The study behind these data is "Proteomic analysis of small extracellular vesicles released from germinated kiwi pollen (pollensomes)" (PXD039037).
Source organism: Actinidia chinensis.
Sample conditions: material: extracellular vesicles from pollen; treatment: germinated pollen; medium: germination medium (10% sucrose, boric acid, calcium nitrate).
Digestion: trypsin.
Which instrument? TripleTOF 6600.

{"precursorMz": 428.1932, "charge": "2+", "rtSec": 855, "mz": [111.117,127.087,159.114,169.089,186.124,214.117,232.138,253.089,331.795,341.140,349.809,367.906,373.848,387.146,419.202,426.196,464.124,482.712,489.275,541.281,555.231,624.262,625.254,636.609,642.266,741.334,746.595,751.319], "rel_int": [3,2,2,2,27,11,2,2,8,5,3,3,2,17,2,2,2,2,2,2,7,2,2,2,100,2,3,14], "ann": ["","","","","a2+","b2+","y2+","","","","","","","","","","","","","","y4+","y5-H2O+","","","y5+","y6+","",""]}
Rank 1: NVSC[Carbamidomethyl]YGR (confidence 0.99)
Modified residues: carbamidomethylation on C4 | Calculated mass: 854.3705 Da | Error: +1.6 ppm | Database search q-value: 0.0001 | Observed mass: 854.372 Da